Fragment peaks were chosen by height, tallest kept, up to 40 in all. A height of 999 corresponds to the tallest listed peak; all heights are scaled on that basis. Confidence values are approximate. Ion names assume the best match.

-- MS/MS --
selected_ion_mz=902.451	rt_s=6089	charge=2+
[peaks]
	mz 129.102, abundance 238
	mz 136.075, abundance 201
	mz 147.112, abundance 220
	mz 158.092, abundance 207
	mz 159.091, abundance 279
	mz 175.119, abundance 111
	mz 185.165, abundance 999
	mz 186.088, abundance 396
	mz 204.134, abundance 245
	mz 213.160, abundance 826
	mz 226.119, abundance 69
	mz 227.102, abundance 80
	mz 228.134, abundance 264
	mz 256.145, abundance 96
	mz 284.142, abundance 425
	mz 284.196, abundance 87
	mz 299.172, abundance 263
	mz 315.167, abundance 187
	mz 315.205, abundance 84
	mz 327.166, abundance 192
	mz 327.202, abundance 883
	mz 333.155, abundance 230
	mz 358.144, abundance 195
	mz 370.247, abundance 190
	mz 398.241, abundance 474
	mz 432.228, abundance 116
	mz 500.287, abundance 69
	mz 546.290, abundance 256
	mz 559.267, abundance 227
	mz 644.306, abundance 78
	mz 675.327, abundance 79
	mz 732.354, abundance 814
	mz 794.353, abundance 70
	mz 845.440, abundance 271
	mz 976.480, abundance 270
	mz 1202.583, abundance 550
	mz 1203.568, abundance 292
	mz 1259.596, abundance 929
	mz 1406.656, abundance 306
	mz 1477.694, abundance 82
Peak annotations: y1 at 147.11, y2 at 204.13, y5 at 546.29, y6 at 675.33, y7 at 732.35, y8 at 845.44, y9 at 976.48, y11 at 1202.58, y12 at 1259.60, y13 at 1406.66, y14 at 1477.69, b2 at 213.16, b3 at 327.20, b4 at 398.24, y1-H2O at 129.10, y3-H2O at 315.17, a2 at 185.17, a4 at 370.25, internal NA-CO at 158.09, internal NA at 186.09, internal PE at 227.10, internal IN at 228.13, internal INA at 299.17, internal NAF at 333.16, internal PEM at 358.14
Best hit: VINAFGPEMIGENVEGK (confidence 0.99)
Mods: none | Formula: C79H126N20O26S | Monoisotopic mass: 1802.8873 Da | Intensity explained: 80% | Cleavages seen: 12 of 16 | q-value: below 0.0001 | Order not fixed by the main ion series: V1-I2, P7-E8, N13-E15

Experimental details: The origin of the sample is Glycine max. enzyme=trypsin. The mass spectrometer used for acquisition was Q Exactive HF.